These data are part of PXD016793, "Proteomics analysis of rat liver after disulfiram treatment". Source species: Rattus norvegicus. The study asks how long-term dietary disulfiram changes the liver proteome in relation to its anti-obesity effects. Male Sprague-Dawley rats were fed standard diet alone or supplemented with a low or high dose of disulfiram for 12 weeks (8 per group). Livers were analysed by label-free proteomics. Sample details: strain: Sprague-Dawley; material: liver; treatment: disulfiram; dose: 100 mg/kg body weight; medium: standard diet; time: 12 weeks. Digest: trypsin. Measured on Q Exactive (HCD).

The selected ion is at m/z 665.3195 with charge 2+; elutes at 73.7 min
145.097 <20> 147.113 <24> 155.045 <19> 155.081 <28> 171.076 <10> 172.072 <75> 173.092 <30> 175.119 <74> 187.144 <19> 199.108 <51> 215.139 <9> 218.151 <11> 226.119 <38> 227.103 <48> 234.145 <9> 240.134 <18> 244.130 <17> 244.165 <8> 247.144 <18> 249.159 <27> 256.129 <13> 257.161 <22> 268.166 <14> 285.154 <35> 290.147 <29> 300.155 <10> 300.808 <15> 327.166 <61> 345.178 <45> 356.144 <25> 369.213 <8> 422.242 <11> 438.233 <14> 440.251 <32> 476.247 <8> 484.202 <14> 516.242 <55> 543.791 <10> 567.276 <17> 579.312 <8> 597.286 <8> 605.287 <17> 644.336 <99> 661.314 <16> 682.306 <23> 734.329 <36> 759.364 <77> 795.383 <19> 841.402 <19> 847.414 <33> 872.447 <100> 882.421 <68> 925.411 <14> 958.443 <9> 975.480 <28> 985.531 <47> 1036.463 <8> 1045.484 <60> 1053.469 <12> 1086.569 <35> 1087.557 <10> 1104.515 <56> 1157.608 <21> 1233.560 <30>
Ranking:
- GNIYSIN[+0.9840]EGYAK	0.99
Mods: deamidation on N7
Share of listed intensity explained: 21%
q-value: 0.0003
Protein: Fructose-1,6-bisphosphatase 1 (Fbp1, P19112)
Peaks accounted for: y1 147.11, b2-NH3 155.05, b2 172.07, y2 218.15, a3 257.16, b3 285.15, y4 438.23, y5 567.28, y6 682.31, y7 795.38, y8 882.42, y9 1045.48